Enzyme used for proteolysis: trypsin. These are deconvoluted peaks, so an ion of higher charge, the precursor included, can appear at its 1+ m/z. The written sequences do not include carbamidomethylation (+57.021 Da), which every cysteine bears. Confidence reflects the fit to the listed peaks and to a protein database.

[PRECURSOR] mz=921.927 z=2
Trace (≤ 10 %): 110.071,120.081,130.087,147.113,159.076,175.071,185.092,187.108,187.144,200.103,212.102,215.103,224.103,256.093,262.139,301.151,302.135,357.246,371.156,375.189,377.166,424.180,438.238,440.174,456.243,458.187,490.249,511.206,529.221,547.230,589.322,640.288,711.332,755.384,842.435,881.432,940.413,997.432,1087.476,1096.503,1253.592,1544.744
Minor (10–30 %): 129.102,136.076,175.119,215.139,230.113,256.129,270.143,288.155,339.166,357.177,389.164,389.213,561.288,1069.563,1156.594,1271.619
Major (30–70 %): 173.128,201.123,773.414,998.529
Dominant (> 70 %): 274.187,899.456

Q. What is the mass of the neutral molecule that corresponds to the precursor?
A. 1841.839 Da, i.e. (m/z − 1.00728) × 2.

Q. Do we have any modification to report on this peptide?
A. Yes. What should be reported: phosphorylation on S11.

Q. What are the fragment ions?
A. 159.076 internal-SA, 173.128 a2, 175.071 internal-SS, 175.119 y1, 185.092 internal-PS, 187.108 internal-VS, 201.123 b2, 215.103 internal-VD, 270.143 b3-H2O, 274.187 y2, 288.155 b3, 302.135 internal-SVD, 357.177 b4-H2O, 375.189 b4, 389.164 internal-SSVD, 389.213 y3, 456.243 b5-H2O, 773.414 y7, 842.435 y8-H3PO4, 899.456 y9-H3PO4, 940.413 y8, 997.432 y9, 998.529 y10-H3PO4, 1069.563 y11-H3PO4, 1096.503 y10, 1156.594 y12-H3PO4, 1271.619 y13-H3PO4, 1544.744 y16-H3PO4

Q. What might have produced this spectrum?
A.
1. TVSSVDSAVGS(+79.97)PSSIDVR (almost certain)

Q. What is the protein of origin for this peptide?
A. LOW QUALITY PROTEIN: mucin-17-like (LOC118274258, A0A9R0ENX4, Spodoptera frugiperda), residues 2049 to 2066 (not unique: other genes encoding it, 2).

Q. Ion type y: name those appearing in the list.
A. y1, y2, y3, y7, y8, y9 and y10.